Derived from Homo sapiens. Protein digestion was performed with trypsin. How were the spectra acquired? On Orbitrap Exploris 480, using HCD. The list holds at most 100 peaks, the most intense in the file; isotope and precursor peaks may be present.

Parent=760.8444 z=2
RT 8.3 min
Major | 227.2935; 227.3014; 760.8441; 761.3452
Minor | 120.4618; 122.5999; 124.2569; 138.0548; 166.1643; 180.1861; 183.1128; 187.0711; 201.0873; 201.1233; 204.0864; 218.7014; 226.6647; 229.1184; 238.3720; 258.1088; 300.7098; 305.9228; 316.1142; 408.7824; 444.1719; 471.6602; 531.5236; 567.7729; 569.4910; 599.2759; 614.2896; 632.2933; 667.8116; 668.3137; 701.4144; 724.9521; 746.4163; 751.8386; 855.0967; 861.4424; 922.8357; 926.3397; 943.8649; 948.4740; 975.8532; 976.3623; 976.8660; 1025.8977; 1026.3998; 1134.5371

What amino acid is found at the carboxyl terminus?
K = lysine.

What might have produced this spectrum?
ADAEGESDLENSRK (prob. 99%)

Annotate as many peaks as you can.
y6 746.42
y7 861.44
y8 948.47
y10 1134.54
y10++ 567.77
y11++ 632.29
y12++ 667.81
b2 187.07
b3 258.11
b5 444.17
p-H2O++ 751.84
p++ 760.84
internal-DAE 316.11
y12++ 13C 668.31
p++ 13C 761.35

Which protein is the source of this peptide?
Talin-1 (TLN1, Q9Y490), residues 842 to 855.

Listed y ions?
y6, y7, y8, y10, y11 and y12.

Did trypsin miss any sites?
The sequence shows 1: after R13.

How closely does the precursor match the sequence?
The error is -0.5 ppm, given a calculated m/z of 760.8448.